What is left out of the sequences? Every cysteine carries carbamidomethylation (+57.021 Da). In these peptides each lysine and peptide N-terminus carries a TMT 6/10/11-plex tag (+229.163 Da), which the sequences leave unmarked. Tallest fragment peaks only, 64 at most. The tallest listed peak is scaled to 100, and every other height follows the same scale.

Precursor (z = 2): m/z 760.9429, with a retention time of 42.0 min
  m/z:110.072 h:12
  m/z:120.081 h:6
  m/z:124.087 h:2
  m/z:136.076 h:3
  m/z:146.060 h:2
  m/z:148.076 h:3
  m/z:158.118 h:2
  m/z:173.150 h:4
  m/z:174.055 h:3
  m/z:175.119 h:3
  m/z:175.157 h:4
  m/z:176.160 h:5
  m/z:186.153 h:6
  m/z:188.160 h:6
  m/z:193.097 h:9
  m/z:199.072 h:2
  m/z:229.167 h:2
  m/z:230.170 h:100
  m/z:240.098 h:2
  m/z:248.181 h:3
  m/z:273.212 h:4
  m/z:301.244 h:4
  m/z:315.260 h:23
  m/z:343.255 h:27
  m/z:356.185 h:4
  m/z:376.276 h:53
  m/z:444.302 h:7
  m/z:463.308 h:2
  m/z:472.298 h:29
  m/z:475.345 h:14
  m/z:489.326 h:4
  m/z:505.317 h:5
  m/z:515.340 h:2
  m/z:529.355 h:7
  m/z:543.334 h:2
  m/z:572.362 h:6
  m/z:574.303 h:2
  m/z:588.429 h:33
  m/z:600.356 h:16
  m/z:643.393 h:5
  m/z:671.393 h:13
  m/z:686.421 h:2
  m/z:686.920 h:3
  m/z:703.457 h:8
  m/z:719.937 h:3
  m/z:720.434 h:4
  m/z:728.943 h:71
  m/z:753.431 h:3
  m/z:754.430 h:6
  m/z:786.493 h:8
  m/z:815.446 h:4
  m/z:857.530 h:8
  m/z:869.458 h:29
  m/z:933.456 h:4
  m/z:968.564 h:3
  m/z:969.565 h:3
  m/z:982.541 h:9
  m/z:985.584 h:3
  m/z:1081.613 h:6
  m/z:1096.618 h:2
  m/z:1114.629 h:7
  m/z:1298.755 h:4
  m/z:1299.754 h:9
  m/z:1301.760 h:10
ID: IEQAM(ox)DLVK (almost certain, 99%)
Formula: C61[13C]8H119N13[15N]2O20S
Calculated mass: 1519.8686 Da
Error: +1.8 ppm
Intensity explained: 73%
Backbone bonds with an ion: 8 of 8
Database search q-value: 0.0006
Neutral mass: 1519.871 Da
Order not shown by the fragments: none
Peaks accounted for:
230.170	intact tag
728.943	precursor-CH4SO++
376.276	y1
588.429	y3
472.298	b2
869.458	b6-CH4SO
343.255	b1
315.260	a1
600.356	b3
475.345	y2
671.393	b4
982.541	b7-CH4SO
857.530	y6-CH4SO
786.493	y5-CH4SO
703.457	y4
444.302	a2
1114.629	y8-CH4SO
754.430	b5-CH4SO
572.362	a3
1081.613	b8-CH4SO
933.456	b6
985.584	y7-CH4SO

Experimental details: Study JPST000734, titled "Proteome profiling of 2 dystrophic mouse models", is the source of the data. Biological source: Mus musculus. Experimental condition: strain: C57BL/6 background; material: tibialis anterior muscle; health: mixed: healthy and Duchenne muscular dystrophy models; time: 80 weeks of age; multiplexed genotypes: wild type, mdx, mdx52 (3 mice each); fraction: IEF fraction 38. The sample was digested using trypsin. MS2 spectra: HCD, acquired on Q Exactive.